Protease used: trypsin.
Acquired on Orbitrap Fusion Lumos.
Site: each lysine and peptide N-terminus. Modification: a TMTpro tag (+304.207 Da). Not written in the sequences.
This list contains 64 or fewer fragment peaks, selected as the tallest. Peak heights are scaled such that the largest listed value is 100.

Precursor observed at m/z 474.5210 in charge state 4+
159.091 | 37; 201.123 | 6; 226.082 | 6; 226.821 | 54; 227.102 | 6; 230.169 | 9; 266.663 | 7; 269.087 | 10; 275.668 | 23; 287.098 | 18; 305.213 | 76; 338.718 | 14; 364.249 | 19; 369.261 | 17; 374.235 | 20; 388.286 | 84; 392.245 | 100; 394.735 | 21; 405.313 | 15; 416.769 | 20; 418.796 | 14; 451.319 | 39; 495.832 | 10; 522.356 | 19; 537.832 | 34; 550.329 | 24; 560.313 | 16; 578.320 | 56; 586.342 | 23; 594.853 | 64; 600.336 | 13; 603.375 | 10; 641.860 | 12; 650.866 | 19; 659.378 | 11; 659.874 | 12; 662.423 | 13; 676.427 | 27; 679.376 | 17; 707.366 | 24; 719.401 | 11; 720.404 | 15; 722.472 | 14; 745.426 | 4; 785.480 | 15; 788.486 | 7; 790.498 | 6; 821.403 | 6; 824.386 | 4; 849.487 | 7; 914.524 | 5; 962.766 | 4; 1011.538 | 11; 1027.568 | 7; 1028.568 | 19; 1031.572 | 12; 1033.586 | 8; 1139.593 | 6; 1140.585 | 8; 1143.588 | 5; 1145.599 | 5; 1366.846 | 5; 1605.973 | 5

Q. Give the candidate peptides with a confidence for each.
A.
- SWENELRPQK	firm, 99%

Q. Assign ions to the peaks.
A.
immonium W	159.091
cleaved tag	305.213
y(3)++	338.718
a(1)	364.249
b(1)	392.245
y(4)++	416.769
y(1)	451.319
y(6)++	537.832
a(2)	550.329
b(2)-H2O	560.313
b(2)	578.320
y(7)-NH3++	586.342
y(7)++	594.853
y(8)-NH3++	650.866
y(8)++	659.378
y(8)++ iso1	659.874
y(3)	676.427
a(3)	679.376
b(3)	707.366
b(4)	821.403

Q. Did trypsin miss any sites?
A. None were missed.

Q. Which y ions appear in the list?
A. y1, y3, y4, y6, y7 and y8.